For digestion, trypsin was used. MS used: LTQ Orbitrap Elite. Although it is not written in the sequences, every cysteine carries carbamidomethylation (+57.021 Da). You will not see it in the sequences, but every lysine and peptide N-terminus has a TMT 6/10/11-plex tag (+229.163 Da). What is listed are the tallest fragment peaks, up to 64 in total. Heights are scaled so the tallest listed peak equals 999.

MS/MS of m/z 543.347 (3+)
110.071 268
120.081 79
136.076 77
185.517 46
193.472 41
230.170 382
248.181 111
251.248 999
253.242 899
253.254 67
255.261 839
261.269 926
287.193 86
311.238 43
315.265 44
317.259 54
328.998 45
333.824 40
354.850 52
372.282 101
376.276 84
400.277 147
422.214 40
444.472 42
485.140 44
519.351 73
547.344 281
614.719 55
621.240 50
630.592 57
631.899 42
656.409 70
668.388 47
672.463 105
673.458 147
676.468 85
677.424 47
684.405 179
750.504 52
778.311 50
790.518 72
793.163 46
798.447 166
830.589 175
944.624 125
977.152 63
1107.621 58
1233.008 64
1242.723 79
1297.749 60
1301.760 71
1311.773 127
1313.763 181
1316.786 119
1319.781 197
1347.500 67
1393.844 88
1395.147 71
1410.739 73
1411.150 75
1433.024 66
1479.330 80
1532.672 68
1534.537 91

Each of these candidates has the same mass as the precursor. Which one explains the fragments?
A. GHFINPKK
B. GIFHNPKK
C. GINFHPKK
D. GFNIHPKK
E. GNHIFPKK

B, namely GIFHNPKK. Counting the matched b and y ions gives 6 for A, 8 for B, 5 for C, 4 for D and 4 for E.

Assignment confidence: 99%
Interpreted peaks: [(376.276, "y(1)"), (830.589, "y(3)"), (944.624, "y(4)"), (287.193, "b(1)"), (400.277, "b(2)"), (547.344, "b(3)"), (684.405, "b(4)"), (798.447, "b(5)"), (372.282, "a(2)"), (519.351, "a(3)"), (656.409, "a(4)"), (110.071, "immonium H"), (120.081, "immonium F"), (230.170, "tag ion")]